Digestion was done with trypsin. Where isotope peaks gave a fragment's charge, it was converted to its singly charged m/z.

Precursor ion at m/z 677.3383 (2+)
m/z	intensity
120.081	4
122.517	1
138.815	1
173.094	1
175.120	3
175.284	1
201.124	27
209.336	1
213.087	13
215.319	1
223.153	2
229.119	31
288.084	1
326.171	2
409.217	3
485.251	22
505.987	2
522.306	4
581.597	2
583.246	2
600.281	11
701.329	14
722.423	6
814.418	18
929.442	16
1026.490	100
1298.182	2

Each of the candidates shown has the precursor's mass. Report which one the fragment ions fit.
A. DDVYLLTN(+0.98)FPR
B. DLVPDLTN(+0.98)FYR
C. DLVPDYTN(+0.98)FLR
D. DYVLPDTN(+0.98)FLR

B
Tally of matched b and y ions: 1 for A, 8 for B, 6 for C and 2 for D.

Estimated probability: 0.99
Identified fragments:
y(1) 175.120
y(3) 485.251
y(4) 600.281
y(5) 701.329
y(6) 814.418
y(7) 929.442
y(8) 1026.490
b(2) 229.119
y(4)-NH3 583.246
a(2) 201.124
PD internal 213.087
PDL internal 326.171
imm F 120.081